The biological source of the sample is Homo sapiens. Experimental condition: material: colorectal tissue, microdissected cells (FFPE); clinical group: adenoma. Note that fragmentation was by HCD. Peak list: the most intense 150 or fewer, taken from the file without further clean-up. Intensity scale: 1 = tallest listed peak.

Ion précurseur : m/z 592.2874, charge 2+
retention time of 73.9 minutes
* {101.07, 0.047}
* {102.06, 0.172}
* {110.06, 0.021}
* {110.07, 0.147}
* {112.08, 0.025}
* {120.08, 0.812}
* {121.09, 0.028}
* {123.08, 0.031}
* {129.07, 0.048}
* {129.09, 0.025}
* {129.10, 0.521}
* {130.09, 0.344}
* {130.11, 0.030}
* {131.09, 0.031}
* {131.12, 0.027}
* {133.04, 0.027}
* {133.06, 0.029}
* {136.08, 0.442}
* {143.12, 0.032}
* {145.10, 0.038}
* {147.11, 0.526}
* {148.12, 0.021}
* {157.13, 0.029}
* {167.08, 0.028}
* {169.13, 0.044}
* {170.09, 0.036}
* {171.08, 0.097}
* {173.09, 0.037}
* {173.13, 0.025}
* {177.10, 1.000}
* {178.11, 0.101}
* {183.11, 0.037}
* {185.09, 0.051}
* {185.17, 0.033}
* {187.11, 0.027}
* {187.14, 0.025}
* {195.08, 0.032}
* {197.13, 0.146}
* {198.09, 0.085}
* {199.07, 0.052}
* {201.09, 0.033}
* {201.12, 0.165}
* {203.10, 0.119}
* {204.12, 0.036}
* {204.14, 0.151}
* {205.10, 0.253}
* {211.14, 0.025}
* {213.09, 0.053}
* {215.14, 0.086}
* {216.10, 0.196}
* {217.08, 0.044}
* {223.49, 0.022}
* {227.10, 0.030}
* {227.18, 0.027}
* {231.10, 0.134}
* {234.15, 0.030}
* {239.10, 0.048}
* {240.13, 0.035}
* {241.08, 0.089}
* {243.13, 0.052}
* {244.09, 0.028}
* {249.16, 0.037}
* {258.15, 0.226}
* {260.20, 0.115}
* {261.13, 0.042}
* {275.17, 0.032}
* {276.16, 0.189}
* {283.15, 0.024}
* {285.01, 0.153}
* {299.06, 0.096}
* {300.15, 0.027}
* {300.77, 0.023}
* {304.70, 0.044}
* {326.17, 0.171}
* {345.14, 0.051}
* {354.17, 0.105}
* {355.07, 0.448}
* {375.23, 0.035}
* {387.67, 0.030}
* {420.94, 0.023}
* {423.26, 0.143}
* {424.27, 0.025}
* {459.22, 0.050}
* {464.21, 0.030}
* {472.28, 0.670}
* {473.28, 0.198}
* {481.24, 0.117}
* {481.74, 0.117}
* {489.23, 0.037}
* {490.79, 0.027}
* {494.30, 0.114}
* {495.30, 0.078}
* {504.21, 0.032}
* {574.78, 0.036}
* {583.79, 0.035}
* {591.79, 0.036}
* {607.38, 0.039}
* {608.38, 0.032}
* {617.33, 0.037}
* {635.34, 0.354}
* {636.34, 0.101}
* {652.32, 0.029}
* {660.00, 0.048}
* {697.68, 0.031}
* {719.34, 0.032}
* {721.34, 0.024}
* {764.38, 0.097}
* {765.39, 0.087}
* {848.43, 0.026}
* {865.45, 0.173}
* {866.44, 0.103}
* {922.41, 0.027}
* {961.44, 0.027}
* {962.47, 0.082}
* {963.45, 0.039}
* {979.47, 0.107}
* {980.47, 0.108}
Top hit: GFNTEYPVEK
Posterior probability: 0.99
Molecular formula: C54H78N12O18; Calculated mass: 1182.5557 Da; Mass error: +3.8 ppm; Share of listed intensity explained: 66%; Bonds covered: 8 of 9; Protein match: Medium-chain specific acyl-CoA dehydrogenase, mitochondrial (ACADM, P11310); Neutral mass: 1182.560 Da
Peaks accounted for: 102.06 = imm(E); 120.08 = imm(F); 121.09 = imm(F) iso1; 129.10 = y1-H2O+; 130.09 = y1-NH3+; 130.11 = y1-H2O+ iso1; 131.09 = y1-NH3+ iso1; 136.08 = imm(Y); 147.11 = y1+; 148.12 = y1+ iso1; 169.13 = internal PV-CO; 177.10 = a2+; 178.11 = a2+ iso1; 197.13 = internal PV; 198.09 = internal NT-H2O; 203.10 = internal TE-CO; 205.10 = b2+; 213.09 = internal TE-H2O; 216.10 = internal NT; 231.10 = internal TE; 258.15 = y2-H2O+; 261.13 = internal YP; 276.16 = y2+; 326.17 = internal PVE; 345.14 = internal NTE; 375.23 = y3+; 472.28 = y4+; 473.28 = y4+ iso1; 481.24 = y8-H2O++; 481.74 = y8-NH3++; 489.23 = internal EYPV; 617.33 = y5-H2O+; 635.34 = y5+; 636.34 = y5+ iso1; 764.38 = y6+; 765.39 = y6+ iso1; 865.45 = y7+; 961.44 = y8-H2O+; 962.47 = y8-NH3+; 979.47 = y8+; 980.47 = y8+ iso1